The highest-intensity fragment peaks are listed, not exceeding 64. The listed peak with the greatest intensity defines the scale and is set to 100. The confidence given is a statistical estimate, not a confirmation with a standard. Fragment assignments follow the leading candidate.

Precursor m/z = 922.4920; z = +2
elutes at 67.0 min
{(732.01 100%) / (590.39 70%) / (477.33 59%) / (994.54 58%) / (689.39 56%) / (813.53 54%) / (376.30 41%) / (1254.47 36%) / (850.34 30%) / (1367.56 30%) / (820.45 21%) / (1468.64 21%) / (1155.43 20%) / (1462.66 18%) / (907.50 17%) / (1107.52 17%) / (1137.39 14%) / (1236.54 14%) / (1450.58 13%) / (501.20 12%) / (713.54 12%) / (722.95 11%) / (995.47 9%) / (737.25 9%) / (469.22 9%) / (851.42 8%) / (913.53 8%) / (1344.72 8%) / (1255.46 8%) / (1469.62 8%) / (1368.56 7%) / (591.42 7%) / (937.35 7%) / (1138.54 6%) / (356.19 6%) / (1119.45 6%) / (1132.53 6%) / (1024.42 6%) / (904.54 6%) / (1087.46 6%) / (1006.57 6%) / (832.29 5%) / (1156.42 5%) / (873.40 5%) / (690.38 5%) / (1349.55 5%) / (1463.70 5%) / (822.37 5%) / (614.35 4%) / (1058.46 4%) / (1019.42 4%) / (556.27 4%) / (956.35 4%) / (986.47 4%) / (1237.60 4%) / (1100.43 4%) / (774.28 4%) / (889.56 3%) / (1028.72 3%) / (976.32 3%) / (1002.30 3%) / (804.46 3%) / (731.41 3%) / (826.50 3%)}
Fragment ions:
376.30 → y1
477.33 → y2
590.39 → y3
689.39 → y4
820.45 → y5
907.50 → y6
994.54 → y7
1107.52 → y8
1462.66 → y11
732.01 → y11²⁺
813.53 → y12²⁺
737.25 → b6
850.34 → b7
937.35 → b8
1024.42 → b9
1155.43 → b10
1254.47 → b11
1367.56 → b12
1468.64 → b13
889.56 → y6-H2O
722.95 → y11-H2O²⁺
832.29 → b7-H2O
1137.39 → b10-H2O
1349.55 → b12-H2O
1450.58 → b13-H2O
822.37 → a7
1236.54 → b11-H2O or y9
913.53 → prec-H2O²⁺
591.42 → y3 isotope
690.38 → y4 isotope
851.42 → b7 isotope
995.47 → y7 isotope
1138.54 → b10-H2O isotope
1156.42 → b10 isotope
1255.46 → b11 isotope
1368.56 → b12 isotope
1463.70 → y11 isotope
1469.62 → b13 isotope
Best candidate: AFYPEEISSMVLTK[TMT6plex] [secure]
Mods: a TMT 6/10/11-plex tag on K14
Molecular formula: C82[13C]4H135N16[15N]O25S
Calculated monoisotopic mass: 1842.9640 Da
Precursor mass error: +2.9 ppm
Bond coverage: 10 of 13
Measured neutral mass: 1842.969 Da
Residues whose order the peaks leave open: A1-F2, P4-E6

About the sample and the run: The sample under study is from Homo sapiens. Experimental condition: strain: HEK293T; material: cells; extract: streptavidin pull-down of biotinylated proteins; mixed conditions: BioID2 alone, BioID2-polyGP, -polyGA, -polyPA, -polyGR, -polyPR, pools. Digestion: trypsin. The measurements used Orbitrap Fusion Lumos as the mass spectrometer and CID for fragmentation. Expect fragment mass errors of up to 0.5 m/z.